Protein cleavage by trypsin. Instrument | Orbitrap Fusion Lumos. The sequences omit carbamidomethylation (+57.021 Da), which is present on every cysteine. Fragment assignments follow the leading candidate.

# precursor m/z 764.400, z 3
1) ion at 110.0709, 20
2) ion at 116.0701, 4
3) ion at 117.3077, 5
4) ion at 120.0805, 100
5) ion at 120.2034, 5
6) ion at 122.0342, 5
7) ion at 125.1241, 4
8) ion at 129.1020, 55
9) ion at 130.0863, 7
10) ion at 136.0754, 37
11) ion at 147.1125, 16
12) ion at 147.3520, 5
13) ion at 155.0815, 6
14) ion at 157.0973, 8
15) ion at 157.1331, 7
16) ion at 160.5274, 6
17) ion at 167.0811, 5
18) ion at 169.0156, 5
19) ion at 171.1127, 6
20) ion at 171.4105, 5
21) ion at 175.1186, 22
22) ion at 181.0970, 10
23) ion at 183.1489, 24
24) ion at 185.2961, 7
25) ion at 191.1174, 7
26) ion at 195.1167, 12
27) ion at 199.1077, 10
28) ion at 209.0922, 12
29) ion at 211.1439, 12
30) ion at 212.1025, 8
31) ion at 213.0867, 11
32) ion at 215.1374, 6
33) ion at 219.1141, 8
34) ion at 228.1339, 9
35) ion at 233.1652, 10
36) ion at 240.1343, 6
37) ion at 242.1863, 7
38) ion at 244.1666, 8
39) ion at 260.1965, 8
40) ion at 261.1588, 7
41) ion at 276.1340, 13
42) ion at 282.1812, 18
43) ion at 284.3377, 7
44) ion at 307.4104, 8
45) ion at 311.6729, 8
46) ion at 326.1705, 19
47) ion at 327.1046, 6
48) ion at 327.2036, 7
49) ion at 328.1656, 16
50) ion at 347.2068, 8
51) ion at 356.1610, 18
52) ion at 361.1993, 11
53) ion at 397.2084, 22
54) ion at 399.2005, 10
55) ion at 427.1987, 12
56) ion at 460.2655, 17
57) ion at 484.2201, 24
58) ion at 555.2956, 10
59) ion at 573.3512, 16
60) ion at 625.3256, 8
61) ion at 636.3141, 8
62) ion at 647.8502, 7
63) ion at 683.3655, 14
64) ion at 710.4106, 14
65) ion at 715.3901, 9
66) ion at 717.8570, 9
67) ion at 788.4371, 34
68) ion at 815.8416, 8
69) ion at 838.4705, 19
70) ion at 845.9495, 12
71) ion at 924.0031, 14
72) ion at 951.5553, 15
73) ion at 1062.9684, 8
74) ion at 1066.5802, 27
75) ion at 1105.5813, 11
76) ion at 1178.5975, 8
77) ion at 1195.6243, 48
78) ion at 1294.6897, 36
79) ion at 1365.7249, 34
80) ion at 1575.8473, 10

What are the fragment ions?
imm(H) (110.0709), imm(F) (120.0805), int. GV-CO (129.1020), int. GV (157.0973), int. AV (171.1127), y1 (175.1186), int. PI-CO (183.1489), int. FA-CO (191.1174), a2 (199.1077), b2-H2O (209.0922), int. PI (211.1439), int. DP (213.0867), int. FA (219.1141), int. AGV (228.1339), int. FAG (276.1340), int. PIA (282.1812), int. DPI (326.1705), b3-H2O (356.1610), y2 (361.1993), int. DPIA (397.2084), b4-H2O (427.1987), y3 (460.2655), b5-H2O (484.2201), y4 (573.3512), y10²⁺ (647.8502), y11²⁺ (683.3655), y5 (710.4106), y13²⁺ (788.4371), y6 (838.4705), y14²⁺ (845.9495), y16²⁺ (924.0031), y7 (951.5553), y8 (1066.5802), y9-NH3 (1178.5975), y9 (1195.6243), y10 (1294.6897), y11 (1365.7249), y13 (1575.8473)

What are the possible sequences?
#1 EPFAGVDPIAVEDIQHIVWR, 99%

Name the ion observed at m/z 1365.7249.
m/z 1365.7249 is assigned as y11, that is, the last 11 residues (AVEDIQHIVWR), charge 1+.